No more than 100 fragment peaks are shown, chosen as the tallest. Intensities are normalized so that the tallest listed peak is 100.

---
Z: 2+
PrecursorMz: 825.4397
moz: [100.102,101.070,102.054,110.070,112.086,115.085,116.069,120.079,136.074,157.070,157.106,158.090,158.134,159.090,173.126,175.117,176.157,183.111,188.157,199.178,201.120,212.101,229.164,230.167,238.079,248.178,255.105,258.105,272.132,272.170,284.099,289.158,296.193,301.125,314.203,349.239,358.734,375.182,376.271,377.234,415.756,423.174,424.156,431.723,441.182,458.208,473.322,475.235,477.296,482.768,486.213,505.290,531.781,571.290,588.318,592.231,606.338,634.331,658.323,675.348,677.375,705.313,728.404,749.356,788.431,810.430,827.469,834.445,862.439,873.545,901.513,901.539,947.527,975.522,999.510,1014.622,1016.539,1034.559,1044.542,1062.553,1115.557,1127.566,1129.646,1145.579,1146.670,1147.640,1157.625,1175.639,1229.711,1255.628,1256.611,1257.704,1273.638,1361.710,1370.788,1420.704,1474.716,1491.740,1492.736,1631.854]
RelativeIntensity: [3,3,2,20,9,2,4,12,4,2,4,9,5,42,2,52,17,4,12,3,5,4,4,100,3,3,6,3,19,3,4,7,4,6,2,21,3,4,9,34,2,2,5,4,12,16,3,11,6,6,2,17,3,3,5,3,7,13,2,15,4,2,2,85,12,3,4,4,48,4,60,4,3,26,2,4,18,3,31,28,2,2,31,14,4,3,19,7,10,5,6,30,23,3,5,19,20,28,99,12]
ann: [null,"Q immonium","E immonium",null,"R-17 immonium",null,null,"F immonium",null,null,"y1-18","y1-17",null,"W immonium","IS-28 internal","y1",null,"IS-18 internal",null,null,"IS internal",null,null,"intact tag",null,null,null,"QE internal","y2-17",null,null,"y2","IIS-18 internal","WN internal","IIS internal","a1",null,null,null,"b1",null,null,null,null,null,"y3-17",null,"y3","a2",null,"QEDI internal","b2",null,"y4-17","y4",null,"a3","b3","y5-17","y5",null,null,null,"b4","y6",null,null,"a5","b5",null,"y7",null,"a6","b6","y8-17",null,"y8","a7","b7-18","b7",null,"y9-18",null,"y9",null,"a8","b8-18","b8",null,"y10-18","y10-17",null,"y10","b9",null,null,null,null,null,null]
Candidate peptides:
#1 [+229.1629]-FQEDIISIWNR, probability 99%
PTMs: a TMT 6/10/11-plex tag on the N-terminus
Elemental formula: C73[13C]4H117N18[15N]O21
Intensity explained: 65%
Cleavages seen: 10 of 10
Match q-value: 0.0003
Taxon: Nematostella vectensis
Observed mass: 1648.865 Da
Residues the ladder does not order: none

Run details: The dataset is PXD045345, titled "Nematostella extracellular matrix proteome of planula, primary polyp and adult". The biological source of the sample is Nematostella vectensis. Experimental condition: material: decellularized mesoglea (extracellular matrix). Enzyme used for proteolysis: trypsin. The experiment used Q Exactive as its mass spectrometer.